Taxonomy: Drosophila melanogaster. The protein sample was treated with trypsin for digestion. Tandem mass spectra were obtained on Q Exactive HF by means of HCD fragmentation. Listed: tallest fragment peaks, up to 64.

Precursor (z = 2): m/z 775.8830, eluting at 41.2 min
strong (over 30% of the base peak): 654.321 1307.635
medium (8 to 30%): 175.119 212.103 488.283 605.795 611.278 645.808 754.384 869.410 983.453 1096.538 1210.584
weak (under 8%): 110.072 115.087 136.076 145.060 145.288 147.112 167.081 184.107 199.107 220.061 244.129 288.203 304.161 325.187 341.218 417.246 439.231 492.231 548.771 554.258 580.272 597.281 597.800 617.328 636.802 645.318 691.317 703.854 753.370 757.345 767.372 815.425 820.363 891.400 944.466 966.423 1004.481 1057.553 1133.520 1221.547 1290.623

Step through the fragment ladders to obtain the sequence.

Neutral precursor mass: 1549.751 Da, from m/z 775.8830 at charge 2+.

y series | from C-terminus | start H2O + H+ (19.018):
y1 175.119: +156.101 = R
y2 304.161: +129.042 = E
y3 417.246: +113.085 = L/I
y4 488.283: +71.037 = A
y5 617.328: +129.045 = E
y6 754.384: +137.056 = H
y7 869.410: +115.026 = D
y8 983.453: +114.043 = N
y9 1096.538: +113.085 = L/I
y10 1210.584: +114.046 = N
y11 1307.635: +97.051 = P
MH+ minus the last y ion: 243.12 = a gap that fits D + K, or R + S (order open)

b ladder, read from the N-terminal end, beginning with a proton (1.007):
b2 145.060: +144.053 = a gap that fits G + S (order open)
b3 244.129: +99.069 = V

Sequence with mass gaps: [gap 144.053]VPNLNDHEALER. Leu and Ile weigh the same, so both are written L.

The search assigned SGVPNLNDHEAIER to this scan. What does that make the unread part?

- SG: calculated 144.053, observed 144.053
Whole peptide: calculated 1549.748 Da, measured 1549.751.

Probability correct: 0.99
Annotated peaks:
175.119	y1
304.161	y2
417.246	y3
488.283	y4
617.328	y5
754.384	y6
869.410	y7
983.453	y8
492.231	y8++
1096.538	y9
548.771	y9++
1210.584	y10
605.795	y10++
1307.635	y11
654.321	y11++
703.854	y12++
145.060	b2
244.129	b3
966.423	y8-NH3
597.281	y10-NH3++
645.318	y11-H2O++
645.808	y11-NH3++
767.372	precursor-NH3++
184.107	internal PN-CO
212.103	internal PN
325.187	internal PNL
439.231	internal PNLN
554.258	internal PNLND
691.317	internal PNLNDH
110.072	imm H